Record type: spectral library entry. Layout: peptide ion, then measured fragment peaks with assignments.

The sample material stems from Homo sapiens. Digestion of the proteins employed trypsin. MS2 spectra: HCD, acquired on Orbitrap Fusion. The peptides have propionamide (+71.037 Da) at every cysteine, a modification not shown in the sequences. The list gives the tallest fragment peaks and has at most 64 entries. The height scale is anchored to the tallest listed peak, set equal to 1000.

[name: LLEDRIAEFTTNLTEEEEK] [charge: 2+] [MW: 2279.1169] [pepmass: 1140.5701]
mz	Height	ion
199.1811	218	a2+
227.1760	168	b2+
231.0980	249	internal TE
240.1349	272
241.0830	291	internal EE-H2O
258.1456	913	y2-H2O+
259.0935	367	internal EE
276.1562	1000	y2+
342.1309	100	internal TEE-H2O
360.1419	270	internal TEE
370.1245	134	internal EEE-H2O
387.1884	701	y3-H2O+
388.1363	156	internal EEE
405.1988	589	y3+
443.4884	103
471.1739	127
489.1856	129	internal TEEE
516.2316	339	y4-H2O+
534.2419	845	y4+
627.3499	414	b5+
645.2800	150	y5-H2O+
663.2857	572	y5+
740.4226	209	b6+
764.3344	682	y6+
811.4675	355	b7+
877.4159	263	y7+
906.4638	98
912.5206	112	a8+
940.5087	777	b8+
991.4617	199	y8+
1087.5791	565	b9+
1092.5153	128	y9+
1093.5115	153	y9+ isotope
1131.5547	111	parent-H2O++
1132.0759	142
1132.5599	174
1144.6085	99
1188.6216	310	b10+
1193.5676	224	y10+
1194.5465	211
1245.6477	127
1272.6747	101
1289.6809	309	b11+
1340.6290	170	y11+
1403.7191	466	b12+
1469.6753	151	y12+
1488.8014	398	a13+
1516.8036	528	b13+
1540.7131	193	y13+
1573.8467	136
1589.8544	126	a14+
1617.8518	314	b14+
1718.9036	143	a15+
1720.9092	106
1746.9111	452	b15+
1847.9257	96
1848.9695	150
1875.9392	348	b16+
1877.9426	173
1977.0020	149
2004.9921	345	b17+
2005.9697	440
2106.0449	107
2134.0283	188	b18+
//
Reliability: confident